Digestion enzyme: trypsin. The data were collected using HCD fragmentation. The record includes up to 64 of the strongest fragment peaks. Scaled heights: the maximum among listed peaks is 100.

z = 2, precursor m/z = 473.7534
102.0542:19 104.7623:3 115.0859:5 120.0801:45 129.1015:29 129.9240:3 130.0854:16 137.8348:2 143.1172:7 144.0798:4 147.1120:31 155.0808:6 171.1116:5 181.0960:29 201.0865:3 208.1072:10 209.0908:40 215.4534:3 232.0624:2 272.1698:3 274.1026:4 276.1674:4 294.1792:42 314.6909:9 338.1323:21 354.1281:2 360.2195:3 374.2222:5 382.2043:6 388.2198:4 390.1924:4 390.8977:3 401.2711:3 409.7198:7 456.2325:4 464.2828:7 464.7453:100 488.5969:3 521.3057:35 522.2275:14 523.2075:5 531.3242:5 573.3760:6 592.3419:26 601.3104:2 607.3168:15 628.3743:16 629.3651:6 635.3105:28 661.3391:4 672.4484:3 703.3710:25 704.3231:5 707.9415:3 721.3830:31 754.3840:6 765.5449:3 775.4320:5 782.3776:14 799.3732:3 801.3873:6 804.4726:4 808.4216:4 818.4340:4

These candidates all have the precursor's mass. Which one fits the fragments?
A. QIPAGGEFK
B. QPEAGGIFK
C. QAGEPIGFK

Final answer: B, QPEAGGIFK. Matched b and y ions stand at 4 for A, 8 for B and 5 for C.

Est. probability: 99%
Peak assignments:
mz,ion
464.7453,precursor-H2O++
120.0801,Imm-F
294.1792,y(2)
209.0908,b(2)-NH3
521.3057,y(5)
721.3830,y(7)
147.1120,y(1)
129.1015,y(1)-H2O
635.3105,b(7)-H2O
592.3419,y(6)
703.3710,y(7)-H2O
338.1323,b(3)-NH3
102.0542,Imm-E
130.0854,y(1)-NH3
782.3776,b(8)-H2O
522.2275,b(6)-H2O
208.1072,b(2)-H2O
143.1172,internal GI-CO
464.2828,y(4)
409.7198,y(8)++
171.1116,internal GI
523.2075,b(6)-NH3
818.4340,y(8)
276.1674,y(2)-H2O
201.0865,internal EA